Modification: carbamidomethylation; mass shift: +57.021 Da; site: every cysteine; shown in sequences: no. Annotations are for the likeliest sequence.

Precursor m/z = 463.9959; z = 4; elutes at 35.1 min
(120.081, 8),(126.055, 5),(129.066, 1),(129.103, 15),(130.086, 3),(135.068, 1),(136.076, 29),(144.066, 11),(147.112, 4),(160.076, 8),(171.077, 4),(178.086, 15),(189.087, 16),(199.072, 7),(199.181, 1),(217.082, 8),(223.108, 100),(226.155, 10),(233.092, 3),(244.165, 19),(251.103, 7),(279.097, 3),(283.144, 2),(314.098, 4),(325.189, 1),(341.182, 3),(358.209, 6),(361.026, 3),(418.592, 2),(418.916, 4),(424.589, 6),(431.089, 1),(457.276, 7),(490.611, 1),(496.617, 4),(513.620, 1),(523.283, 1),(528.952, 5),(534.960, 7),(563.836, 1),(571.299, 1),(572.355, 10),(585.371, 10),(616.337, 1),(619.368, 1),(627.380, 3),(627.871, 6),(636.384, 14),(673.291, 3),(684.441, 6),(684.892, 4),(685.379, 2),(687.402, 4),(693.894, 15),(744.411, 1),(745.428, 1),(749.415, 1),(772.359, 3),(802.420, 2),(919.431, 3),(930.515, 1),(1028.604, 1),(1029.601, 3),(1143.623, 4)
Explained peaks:
223.108  a2
136.076  Imm-Y
244.165  y2
189.087  internal-DT-CO
129.103  y1-H2O
693.894  y12(2+)
636.384  y11(2+)
226.155  y2-H2O
585.371  y5
572.355  y10(2+)
120.081  Imm-F
217.082  internal-DT
199.072  internal-DT-H2O
534.960  y14(3+)
457.276  y4
251.103  b2
358.209  y3
684.441  y6
424.589  y11(3+)
627.871  y11-NH3(2+)
147.112  y1
684.892  y12-H2O(2+)
496.617  y13(3+)
341.182  y3-NH3
279.097  internal-YD
233.092  b2-H2O
130.086  y1-NH3
685.379  y12-NH3(2+)
563.836  y10-NH3(2+)
744.411  y13(2+)
Matches:
#1 SYDTDQGRVFVKVNPK (99%)
Formula: C82H129N23O26 | Precursor mass error: +3.5 ppm | Intensity explained: 76% | Bonds covered: 11 of 15 | Protein: Ketosamine-3-kinase (FN3KRP, Q9HA64) | Location: 30-45 | Observed mass: 1851.954 Da

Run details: The material is from Homo sapiens. The digest was prepared with trypsin. The method of fragmentation was HCD.